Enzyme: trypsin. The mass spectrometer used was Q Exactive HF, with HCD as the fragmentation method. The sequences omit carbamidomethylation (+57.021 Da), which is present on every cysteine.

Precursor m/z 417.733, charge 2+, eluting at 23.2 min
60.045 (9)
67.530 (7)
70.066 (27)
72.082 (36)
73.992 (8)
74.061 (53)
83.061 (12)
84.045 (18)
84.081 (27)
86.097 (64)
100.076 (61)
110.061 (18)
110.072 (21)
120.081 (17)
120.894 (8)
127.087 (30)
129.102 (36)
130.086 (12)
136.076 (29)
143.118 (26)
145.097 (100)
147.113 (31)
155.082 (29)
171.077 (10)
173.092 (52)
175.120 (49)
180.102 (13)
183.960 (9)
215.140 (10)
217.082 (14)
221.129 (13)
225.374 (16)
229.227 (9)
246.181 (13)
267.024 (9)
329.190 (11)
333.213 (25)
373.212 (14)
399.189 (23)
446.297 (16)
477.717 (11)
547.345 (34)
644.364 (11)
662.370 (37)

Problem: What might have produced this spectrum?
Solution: ATDTLSVK
Confidence: 99%
Not ruled out: nothing close

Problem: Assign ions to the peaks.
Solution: S immonium = 60.045, V immonium = 72.082, T immonium = 74.061, K-NH3 immonium = 84.081, L/I immonium = 86.097, y1-H2O+ = 129.102, y1-NH3+ = 130.086, a2+ = 145.097, y1+ = 147.113, b2-H2O+ = 155.082, b2+ = 173.092, y4-NH3++ = 215.140, int TD = 217.082, y2+ = 246.181, y3+ = 333.213, y7-H2O++ = 373.212, y4+ = 446.297, y5+ = 547.345, y6-H2O+ = 644.364, y6+ = 662.370

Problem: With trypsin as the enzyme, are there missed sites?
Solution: None present.

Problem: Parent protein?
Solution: Peptidyl-prolyl cis-trans isomerase (OGH68_06850, A0ABY6I2K7), residues 225 to 232.

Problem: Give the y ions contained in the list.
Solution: y1, y2, y3, y4, y5 and y6.